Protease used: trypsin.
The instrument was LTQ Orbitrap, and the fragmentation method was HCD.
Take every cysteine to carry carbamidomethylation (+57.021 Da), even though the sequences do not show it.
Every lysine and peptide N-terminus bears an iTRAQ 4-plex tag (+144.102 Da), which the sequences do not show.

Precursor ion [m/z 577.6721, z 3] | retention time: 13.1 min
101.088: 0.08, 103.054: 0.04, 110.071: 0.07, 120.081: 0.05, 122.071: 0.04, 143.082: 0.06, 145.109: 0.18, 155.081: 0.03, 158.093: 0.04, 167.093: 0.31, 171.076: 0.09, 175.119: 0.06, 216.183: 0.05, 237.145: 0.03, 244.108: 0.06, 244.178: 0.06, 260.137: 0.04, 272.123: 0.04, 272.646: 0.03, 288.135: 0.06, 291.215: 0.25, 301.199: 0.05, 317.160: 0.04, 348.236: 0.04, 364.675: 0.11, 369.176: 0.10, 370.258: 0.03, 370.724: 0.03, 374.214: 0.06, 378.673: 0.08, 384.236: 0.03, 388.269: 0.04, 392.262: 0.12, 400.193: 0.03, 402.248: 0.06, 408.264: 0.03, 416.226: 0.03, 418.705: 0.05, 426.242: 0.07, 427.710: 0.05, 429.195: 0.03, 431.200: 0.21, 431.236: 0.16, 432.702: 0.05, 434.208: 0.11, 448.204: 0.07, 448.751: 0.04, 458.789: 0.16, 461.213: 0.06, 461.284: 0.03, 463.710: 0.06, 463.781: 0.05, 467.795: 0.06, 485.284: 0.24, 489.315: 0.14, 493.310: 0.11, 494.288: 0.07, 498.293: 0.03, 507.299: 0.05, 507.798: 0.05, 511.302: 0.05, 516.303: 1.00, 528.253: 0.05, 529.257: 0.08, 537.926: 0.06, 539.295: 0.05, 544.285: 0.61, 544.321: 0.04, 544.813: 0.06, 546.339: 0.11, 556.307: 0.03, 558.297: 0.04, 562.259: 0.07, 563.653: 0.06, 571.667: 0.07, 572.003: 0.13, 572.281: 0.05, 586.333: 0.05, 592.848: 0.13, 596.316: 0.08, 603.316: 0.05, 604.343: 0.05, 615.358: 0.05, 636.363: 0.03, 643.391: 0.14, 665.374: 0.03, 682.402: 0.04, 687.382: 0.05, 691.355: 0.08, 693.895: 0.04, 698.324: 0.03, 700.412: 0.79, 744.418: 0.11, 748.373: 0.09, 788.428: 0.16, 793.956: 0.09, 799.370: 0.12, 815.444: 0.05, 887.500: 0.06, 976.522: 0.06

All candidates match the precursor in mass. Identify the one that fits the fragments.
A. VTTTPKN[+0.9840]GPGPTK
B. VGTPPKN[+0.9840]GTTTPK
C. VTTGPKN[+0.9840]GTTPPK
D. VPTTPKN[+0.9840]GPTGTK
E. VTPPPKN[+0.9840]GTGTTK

The answer is A. Matched fragment ions of the b and y series: 15 for A, 8 for B, 6 for C, 4 for D and 6 for E.

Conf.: high, 99%
Ion assignments: tag ion = 145.109; a1 = 216.183; b1 = 244.178; y1 = 291.215; y2 = 392.262; b6(2+) = 458.789; int. PKN[+0.9840] = 485.284; y3 = 489.315; b7-H2O(2+) = 507.299; b7-H2O(2+) M+1 = 507.798; b7(2+) = 516.303; y8(2+) = 544.321; b8(2+) = 544.813; y4 = 546.339; p-H2O(3+) = 571.667; p-H2O(3+) M+1 = 572.003; int. TPKN[+0.9840] = 586.333; y9(2+) = 592.848; y5 = 643.391; y6-H2O = 682.402; y11(2+) = 693.895; y6 = 700.412; y12(2+) = 744.418; y7 = 815.444